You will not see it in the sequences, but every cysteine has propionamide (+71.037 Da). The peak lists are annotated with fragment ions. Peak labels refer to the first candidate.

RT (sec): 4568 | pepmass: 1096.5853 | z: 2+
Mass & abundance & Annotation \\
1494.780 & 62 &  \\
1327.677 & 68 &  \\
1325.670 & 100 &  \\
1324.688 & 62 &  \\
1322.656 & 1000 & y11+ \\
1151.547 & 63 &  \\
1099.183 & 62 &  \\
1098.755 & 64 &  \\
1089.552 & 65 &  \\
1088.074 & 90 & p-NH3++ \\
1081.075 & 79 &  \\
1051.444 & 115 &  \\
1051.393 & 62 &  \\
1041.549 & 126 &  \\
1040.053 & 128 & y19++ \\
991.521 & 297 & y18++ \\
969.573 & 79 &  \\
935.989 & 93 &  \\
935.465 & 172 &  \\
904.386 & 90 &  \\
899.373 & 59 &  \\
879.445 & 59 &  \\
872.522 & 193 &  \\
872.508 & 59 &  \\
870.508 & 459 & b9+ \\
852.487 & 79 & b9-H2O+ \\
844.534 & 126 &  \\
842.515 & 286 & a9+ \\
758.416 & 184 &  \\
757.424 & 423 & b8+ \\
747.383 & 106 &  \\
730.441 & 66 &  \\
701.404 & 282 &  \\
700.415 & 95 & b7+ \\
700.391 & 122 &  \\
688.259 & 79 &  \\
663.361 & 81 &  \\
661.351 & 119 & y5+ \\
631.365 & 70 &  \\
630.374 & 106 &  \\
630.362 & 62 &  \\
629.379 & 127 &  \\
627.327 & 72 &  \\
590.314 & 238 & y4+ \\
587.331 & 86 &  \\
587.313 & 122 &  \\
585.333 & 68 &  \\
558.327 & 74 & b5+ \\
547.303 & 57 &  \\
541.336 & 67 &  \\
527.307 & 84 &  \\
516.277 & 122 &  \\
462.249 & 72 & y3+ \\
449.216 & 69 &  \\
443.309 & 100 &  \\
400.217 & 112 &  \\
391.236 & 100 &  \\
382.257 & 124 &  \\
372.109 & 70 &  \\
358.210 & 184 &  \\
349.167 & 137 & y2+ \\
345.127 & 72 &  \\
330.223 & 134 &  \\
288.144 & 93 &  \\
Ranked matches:
#1 IPIFSAAGLPHNEIAAQICR (99%)
Mass error: -0.5 ppm; Explained intensity: 42%; Bond coverage: 10 of 19; Precursor neutral mass: 2191.156 Da; Order taken from the database: I3-S5, P10-A15, C19-R20

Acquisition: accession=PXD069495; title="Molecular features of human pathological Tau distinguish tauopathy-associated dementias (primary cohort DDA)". The sample was obtained from Homo sapiens. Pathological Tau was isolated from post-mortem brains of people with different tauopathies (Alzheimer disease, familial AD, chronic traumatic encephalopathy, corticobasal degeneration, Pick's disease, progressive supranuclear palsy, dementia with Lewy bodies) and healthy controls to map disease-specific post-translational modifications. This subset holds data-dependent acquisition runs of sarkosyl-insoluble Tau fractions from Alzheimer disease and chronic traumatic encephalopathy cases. The sample: material: cerebral cortex; clinical group: chronic traumatic encephalopathy; extract: sarkosyl-insoluble fraction. Protease: trypsin. Acquisition instrument: timsTOF Pro.